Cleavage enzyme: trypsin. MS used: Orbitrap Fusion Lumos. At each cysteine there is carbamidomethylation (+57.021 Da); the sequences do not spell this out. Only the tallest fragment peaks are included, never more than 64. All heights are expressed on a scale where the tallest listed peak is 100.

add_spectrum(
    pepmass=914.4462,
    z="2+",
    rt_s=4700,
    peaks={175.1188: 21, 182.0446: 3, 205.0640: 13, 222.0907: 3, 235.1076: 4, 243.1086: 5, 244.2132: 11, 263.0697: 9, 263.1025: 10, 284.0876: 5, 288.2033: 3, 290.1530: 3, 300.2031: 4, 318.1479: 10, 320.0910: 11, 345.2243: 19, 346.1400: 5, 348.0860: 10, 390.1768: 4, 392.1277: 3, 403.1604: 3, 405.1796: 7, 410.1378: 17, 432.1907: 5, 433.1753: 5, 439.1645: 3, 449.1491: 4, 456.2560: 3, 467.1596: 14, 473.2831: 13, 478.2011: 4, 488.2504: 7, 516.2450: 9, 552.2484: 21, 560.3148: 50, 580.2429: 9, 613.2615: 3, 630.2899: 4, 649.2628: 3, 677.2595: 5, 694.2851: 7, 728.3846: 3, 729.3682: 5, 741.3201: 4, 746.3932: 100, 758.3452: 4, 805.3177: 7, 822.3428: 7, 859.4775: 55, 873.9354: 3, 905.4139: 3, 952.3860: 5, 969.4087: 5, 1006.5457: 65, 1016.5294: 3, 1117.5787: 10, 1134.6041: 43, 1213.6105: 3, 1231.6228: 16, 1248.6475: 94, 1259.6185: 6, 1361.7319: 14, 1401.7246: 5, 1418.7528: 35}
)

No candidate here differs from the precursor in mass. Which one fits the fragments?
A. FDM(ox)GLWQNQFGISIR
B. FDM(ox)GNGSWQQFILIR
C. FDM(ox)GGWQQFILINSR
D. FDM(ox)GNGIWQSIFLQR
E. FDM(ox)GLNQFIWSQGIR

Answer: E
b and y ions with a match: 9 for A, 7 for B, 6 for C, 6 for D and 19 for E.

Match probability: 99%
Interpreted peaks:
175.12 → y(1)
205.06 → internal M(ox)G
235.11 → a(2)
243.11 → internal NQ
263.07 → internal DM(ox)
263.10 → b(2)
288.20 → y(2)
318.15 → internal M(ox)GL
320.09 → internal DM(ox)G
345.22 → y(3)
346.14 → b(3)-CH4SO
390.18 → internal NQF
392.13 → b(3)-H2O
403.16 → b(4)-CH4SO
410.14 → b(3)
432.19 → internal M(ox)GLN
433.18 → internal DM(ox)GL
439.16 → a(4)
449.15 → b(4)-H2O
456.26 → y(4)-NH3
467.16 → b(4)
473.28 → y(4)
516.25 → b(5)-CH4SO
552.25 → a(5)
560.31 → y(5)
580.24 → b(5)
630.29 → b(6)-CH4SO
677.26 → b(6)-NH3
694.29 → b(6)
728.38 → y(6)-H2O
729.37 → y(6)-NH3
746.39 → y(6)
758.35 → b(7)-CH4SO
805.32 → b(7)-NH3
822.34 → b(7)
859.48 → y(7)
905.41 → b(8)-CH4SO
952.39 → b(8)-NH3
969.41 → b(8)
1006.55 → y(8)
1117.58 → y(9)-NH3
1134.60 → y(9)
1231.62 → y(10)-NH3
1248.65 → y(10)
1361.73 → y(11)
1401.72 → y(12)-NH3
1418.75 → y(12)